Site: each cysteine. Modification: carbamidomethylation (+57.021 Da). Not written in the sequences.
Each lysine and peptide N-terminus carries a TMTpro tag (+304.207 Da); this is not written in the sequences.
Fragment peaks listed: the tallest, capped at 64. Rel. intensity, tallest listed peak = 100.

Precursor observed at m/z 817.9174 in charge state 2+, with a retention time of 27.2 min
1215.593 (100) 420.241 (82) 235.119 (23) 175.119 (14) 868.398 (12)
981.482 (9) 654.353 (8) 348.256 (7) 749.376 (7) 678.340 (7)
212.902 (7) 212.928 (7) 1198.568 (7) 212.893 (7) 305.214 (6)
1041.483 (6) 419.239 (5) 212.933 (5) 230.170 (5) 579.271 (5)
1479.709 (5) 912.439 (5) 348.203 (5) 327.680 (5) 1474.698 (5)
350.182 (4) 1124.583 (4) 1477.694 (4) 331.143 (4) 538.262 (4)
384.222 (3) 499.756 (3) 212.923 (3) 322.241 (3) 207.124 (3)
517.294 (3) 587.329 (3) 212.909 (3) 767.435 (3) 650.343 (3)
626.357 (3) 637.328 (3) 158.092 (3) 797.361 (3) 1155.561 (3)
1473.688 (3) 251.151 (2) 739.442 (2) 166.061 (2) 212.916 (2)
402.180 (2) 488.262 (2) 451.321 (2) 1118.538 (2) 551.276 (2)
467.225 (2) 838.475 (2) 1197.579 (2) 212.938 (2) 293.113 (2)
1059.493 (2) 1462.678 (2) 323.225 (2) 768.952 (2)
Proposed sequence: DPHLACVAYER
Posterior probability: 99%
Other candidates: -
Modifications: only the fixed ones
Chemical formula: C65[13C]7H112N18[15N]2O21S
Theoretical neutral mass: 1633.8207 Da
Share of listed intensity explained: 72%
Protein: Clathrin heavy chain 1 (Cltc, P11442)
Residues: 913-923
Protein's organism: Rattus norvegicus
Observed mass: 1633.820 Da
Annotation: y1-17 at 158.092 | y1 at 175.119 | internal-PH-28 at 207.124 | internal-PH at 235.119 | internal-HL at 251.151 | internal-YE at 293.113 | tag ion at 305.214 | internal-ACV at 331.143 | internal-PHL at 348.203 | internal-ACVA at 402.180 | internal-PHLA at 419.239 | b1 at 420.241 | y3 at 467.225 | b6(2+) at 499.756 | b2 at 517.294 | y4 at 538.262 | internal-PHLAC at 579.271 | a3 at 626.357 | y5 at 637.328 | b3 at 654.353 | internal-PHLACV at 678.340 | a4 at 739.442 | b4 at 767.435 | y6 at 797.361 | b5 at 838.475 | y7 at 868.398 | y8 at 981.482 | y9 at 1118.538 | y10-18 at 1197.579 | y10-17 at 1198.568 | y10 at 1215.593

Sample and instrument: Species of origin: Rattus norvegicus. Sample conditions: material: whole brain. For digestion, trypsin was used. Instrument: Orbitrap Fusion, HCD.